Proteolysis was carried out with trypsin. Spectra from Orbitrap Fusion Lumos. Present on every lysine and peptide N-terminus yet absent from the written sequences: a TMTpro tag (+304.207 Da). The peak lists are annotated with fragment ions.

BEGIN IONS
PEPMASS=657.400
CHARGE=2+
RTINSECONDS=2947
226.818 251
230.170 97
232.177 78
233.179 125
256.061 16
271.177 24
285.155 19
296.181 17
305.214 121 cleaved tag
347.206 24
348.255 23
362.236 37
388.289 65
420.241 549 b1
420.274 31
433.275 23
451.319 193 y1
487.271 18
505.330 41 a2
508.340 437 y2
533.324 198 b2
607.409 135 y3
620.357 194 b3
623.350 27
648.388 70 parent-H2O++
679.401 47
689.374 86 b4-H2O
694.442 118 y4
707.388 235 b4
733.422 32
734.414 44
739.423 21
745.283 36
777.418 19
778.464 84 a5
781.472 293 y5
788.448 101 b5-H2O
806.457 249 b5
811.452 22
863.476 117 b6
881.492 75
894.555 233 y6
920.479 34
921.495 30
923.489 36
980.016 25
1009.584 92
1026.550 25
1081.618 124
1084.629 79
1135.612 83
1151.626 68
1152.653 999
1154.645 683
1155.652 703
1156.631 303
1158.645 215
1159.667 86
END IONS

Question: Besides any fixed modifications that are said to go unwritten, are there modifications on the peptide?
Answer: No.

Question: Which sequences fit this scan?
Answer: DISSVGK [secure, 99%]

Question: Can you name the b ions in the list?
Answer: b1, b2, b3, b4, b5 and b6.

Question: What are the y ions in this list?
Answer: y1, y2, y3, y4, y5 and y6.

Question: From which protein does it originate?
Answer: Bdellovibrio beta-sandwich domain-containing protein (Bd1044, Q6MP24), residues 241 to 247.